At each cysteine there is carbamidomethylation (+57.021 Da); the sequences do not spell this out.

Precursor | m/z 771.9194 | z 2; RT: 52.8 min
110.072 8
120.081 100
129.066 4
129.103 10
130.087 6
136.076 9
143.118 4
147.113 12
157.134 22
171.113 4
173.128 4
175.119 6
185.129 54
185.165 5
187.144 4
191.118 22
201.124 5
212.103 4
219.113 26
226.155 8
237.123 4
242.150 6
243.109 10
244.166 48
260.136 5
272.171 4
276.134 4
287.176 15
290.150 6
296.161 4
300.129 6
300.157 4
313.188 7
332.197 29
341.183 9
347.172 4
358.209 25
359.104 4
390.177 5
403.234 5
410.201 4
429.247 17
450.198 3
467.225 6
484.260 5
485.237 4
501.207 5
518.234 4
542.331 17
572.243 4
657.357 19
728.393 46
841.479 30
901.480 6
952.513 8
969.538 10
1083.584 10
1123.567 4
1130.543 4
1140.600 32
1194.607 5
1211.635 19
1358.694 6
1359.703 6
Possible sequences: {"IAFAGNQLADLANPK": "99%"}
PTMs: none; Molecular formula: C69H111N19O21; Monoisotopic mass: 1541.8202 Da; Error: +2.6 ppm; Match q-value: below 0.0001; Neutral mass: 1541.824 Da; Order not fixed by the main ion series: I1-A2
Fragment annotation: 120.081 [F immonium], 129.066 [AG internal], 129.103 [y1-H2O+], 130.087 [y1-NH3+], 147.113 [y1+], 157.134 [a2+], 185.129 [b2+], 191.118 [AF-CO internal], 212.103 [NP internal], 219.113 [AF internal], 226.155 [y2-H2O+], 242.150 [QL internal], 243.109 [NQ internal], 244.166 [y2+], 276.134 [FAG internal], 290.150 [AFA internal], 300.129 [GNQ internal], 300.157 [LAD internal], 313.188 [QLA internal], 332.197 [b3+], 341.183 [y3-NH3+], 347.172 [AFAG internal], 358.209 [y3+], 390.177 [FAGN internal], 403.234 [b4+], 429.247 [y4+], 542.331 [y5+], 657.357 [y6+], 728.393 [y7+], 841.479 [y8+], 952.513 [y9-NH3+], 969.538 [y9+], 1083.584 [y10+], 1123.567 [y11-NH3+], 1140.600 [y11+], 1194.607 [y12-NH3+], 1211.635 [y12+]

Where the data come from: Peptides were generated by digestion with trypsin. Fragment ions were generated by HCD.